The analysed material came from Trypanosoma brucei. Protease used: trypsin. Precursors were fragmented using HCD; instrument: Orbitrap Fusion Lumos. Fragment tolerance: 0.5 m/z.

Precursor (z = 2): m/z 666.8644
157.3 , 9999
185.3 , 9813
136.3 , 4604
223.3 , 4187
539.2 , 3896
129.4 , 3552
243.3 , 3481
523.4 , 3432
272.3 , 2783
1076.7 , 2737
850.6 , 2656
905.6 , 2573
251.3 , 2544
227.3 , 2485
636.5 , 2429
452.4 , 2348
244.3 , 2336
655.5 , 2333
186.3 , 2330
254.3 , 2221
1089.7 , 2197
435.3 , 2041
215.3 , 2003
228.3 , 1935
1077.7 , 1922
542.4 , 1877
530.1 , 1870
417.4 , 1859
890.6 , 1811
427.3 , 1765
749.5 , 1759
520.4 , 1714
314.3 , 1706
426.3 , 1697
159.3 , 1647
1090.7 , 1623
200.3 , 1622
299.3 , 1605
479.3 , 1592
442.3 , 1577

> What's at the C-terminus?
Residue: lysine (K).

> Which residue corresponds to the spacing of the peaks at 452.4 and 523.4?
A residue mass of 71.0, that of alanine (A), matches the observed gap of 71.0.

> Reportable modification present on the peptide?
Modifications to report: none.

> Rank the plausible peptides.
AANPETLIAFGTK
How sure: confident, 99%

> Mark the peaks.
y10++ 539.2, y5 523.4, y10 1076.7, y8 850.6, y6 636.5, y4 452.4, y4-NH3 435.3, y10 M+1 1077.7, y7 749.5

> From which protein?
Sperm-tail PG-rich repeat (Tb09.211.2450, Q38DR1), residues 232 to 244.

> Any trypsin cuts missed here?
None present.